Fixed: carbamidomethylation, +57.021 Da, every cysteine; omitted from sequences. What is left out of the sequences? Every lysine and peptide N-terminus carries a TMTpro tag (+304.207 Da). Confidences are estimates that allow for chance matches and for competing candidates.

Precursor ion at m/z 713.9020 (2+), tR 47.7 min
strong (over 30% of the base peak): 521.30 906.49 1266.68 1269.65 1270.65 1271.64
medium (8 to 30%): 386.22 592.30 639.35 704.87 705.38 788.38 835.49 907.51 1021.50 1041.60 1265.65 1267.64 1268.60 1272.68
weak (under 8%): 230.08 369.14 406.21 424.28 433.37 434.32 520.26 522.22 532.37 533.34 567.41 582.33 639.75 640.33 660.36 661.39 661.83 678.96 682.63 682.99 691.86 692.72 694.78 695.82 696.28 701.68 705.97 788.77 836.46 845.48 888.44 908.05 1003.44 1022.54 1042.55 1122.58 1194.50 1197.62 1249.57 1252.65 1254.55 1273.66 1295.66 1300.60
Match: TDAPVGPVPNR
Estimated confidence: firm, 99%
Mods: only the fixed ones
Chemical formula: C56[13C]7H104N16[15N]2O19
Calculated monoisotopic mass: 1425.7901 Da
Backbone bonds with an ion: 7 of 10
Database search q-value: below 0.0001
Residues whose order the peaks leave open: P4-V5, P7-V8, P9-N10
Assignments: 369.14 y_3-NH3 | 386.22 y_3 | 406.21 b_1 | 521.30 b_2 | 522.22 b_2 13C | 582.33 y_5 | 592.30 b_3 | 639.35 y_6 | 704.87 p-H2O²⁺ | 788.38 b_5 | 835.49 y_8 | 836.46 y_8 13C | 845.48 b_6 | 906.49 y_9 | 907.51 y_9 13C | 1021.50 y_10 | 1022.54 y_10 13C | 1041.60 b_8 | 1042.55 b_8 13C | 1252.65 b_10

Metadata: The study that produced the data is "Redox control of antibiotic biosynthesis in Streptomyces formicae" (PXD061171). Taxon: Streptomyces formicae. Recorded for this sample: material: whole-cell biomass; medium: SFM agar; time: 5 days growth. Digestion enzyme: trypsin. Peptides were fragmented with CID and the spectra were recorded on Orbitrap Eclipse. Fragments were measured at unit resolution, so match them within 0.5 m/z.